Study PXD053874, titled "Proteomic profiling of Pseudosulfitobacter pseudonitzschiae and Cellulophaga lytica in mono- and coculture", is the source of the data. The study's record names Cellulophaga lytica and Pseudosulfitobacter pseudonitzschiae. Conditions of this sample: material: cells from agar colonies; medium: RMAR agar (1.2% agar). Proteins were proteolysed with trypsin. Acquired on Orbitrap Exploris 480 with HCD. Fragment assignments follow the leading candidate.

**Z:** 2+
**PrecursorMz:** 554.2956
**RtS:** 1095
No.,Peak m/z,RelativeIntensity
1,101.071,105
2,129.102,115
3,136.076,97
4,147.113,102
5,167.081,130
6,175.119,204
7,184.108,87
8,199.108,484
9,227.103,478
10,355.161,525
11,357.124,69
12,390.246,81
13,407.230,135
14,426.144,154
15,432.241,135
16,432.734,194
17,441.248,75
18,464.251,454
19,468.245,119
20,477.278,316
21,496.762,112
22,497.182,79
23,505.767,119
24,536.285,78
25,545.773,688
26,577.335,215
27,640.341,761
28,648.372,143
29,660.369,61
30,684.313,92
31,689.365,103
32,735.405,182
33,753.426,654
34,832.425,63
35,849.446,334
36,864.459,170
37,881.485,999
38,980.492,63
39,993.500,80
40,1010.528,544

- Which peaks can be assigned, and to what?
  {"y1": 175.119, "y3": 390.246, "y4": 477.278, "y5": 640.341, "y6": 753.426, "y7": 881.485, "y7^2": 441.248, "y8": 1010.528, "y8^2": 505.767, "b2": 227.103, "b3": 355.161, "b4": 468.245, "y7-NH3": 864.459, "y7-H2O^2": 432.241, "y7-NH3^2": 432.734, "y8-NH3": 993.500, "y8-H2O^2": 496.762, "a2": 199.108, "Imm-Q": 101.071, "Imm-Y": 136.076}

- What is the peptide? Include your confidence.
  PEQLYSSKR - secure

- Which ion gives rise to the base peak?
  That's y7 at m/z 881.485, in other words the last 7 residues (QLYSSKR), charge 1+.

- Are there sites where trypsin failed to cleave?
  Uncut after K8; total 1.

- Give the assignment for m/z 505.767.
  m/z 505.767 is assigned as y8^2, that is, the last 8 residues (EQLYSSKR), charge 2+.